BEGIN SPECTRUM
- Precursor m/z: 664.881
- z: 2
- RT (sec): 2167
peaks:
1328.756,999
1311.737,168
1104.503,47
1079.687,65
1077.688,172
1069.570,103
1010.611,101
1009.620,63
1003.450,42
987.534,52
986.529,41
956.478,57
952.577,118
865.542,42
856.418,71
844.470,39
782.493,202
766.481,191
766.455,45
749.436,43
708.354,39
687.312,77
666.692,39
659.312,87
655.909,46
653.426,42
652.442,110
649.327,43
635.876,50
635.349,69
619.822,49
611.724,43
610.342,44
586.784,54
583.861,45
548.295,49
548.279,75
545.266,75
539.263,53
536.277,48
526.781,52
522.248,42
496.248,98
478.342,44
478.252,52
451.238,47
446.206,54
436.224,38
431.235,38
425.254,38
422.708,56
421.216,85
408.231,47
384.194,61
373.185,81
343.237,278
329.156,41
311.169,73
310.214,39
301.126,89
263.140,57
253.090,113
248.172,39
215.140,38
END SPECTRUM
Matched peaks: 310.214 is internal PVI | 311.169 is internal VNP | 343.237 is y3 | 446.206 is b5-H2O | 545.266 is b6-H2O | 652.442 is y6 | 659.312 is b7-H2O | 766.481 is y7 | 856.418 is b9-NH3 | 865.542 is y8 | 952.577 is y9 | 986.529 is b10 | 1009.620 is y10 | 1328.756 is prec
Best hit: YGVGSVNPVIPVK
Match probability: 0.99
Close rivals: none
Modified residues: none
Calculated mass: 1327.7500 Da
Share of listed intensity explained: 42%
Cleavages seen: 6 of 12
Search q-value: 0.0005
Source protein: DUF2291 domain-containing protein (BruAb2_0370, Q578Y3)
Position in protein: 96-108
Species: Brucella abortus

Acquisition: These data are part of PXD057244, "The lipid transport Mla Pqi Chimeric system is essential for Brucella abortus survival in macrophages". The sample was sourced from Brucella abortus. Cells lysed with DDM buffer and sonicated; avidin blocking; MpcA-StrepTag affinity purification on MagStrep XT beads; FASP tryptic digestion; LC-MS/MS on a timsTOF Pro. Sample details: material: cell lysate; extract: Strep-tag affinity pull-down of MpcA (MagStrep XT beads). Enzymatic digestion was performed using trypsin. Instrument = timsTOF Pro.